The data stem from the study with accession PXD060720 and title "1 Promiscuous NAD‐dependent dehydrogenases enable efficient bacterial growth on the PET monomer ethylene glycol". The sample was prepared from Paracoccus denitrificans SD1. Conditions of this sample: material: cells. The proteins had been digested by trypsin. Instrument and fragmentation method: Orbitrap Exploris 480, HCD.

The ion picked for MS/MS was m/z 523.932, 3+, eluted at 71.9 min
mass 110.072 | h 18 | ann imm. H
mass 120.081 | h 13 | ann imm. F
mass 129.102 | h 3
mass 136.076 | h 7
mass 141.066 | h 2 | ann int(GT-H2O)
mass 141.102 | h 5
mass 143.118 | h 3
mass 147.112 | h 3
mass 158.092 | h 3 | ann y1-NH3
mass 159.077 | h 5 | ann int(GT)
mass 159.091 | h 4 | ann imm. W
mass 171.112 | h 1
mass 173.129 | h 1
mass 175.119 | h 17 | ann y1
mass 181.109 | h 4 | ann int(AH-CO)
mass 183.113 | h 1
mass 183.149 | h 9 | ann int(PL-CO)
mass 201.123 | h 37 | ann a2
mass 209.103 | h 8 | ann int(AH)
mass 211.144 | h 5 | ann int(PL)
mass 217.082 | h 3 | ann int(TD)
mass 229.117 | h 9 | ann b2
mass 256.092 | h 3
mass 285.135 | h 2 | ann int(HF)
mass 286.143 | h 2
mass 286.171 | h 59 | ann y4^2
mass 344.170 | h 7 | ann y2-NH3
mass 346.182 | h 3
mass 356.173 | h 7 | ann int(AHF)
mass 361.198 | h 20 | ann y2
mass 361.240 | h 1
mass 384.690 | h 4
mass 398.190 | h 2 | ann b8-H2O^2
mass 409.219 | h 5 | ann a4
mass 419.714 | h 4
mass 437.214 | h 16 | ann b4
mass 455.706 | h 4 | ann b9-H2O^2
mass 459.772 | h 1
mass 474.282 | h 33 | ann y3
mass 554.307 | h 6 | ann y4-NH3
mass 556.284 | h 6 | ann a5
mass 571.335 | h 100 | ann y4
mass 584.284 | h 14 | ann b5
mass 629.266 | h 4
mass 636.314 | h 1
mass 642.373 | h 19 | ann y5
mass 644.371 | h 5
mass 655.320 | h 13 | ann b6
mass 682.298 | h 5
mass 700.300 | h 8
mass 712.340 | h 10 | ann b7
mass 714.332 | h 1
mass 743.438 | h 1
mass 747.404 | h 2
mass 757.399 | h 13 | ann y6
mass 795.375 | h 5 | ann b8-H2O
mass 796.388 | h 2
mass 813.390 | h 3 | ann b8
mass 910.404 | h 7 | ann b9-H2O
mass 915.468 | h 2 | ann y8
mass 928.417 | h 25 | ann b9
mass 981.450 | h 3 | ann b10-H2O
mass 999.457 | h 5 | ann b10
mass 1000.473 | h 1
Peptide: DLAHFAGTDAPLWR
Chance of being right: 0.99
Could also be: n/a
Formula: C72H104N20O20
Matched intensity: 87%
Cleavages seen: 11 of 13
Source protein: FAD linked oxidase domain protein (Pden_4398, A1BAB8)
Protein positions: 271-284
Protein's organism: Paracoccus denitrificans
Observed mass: 1568.774 Da
Order not shown by the fragments: D1-L2, A3-H4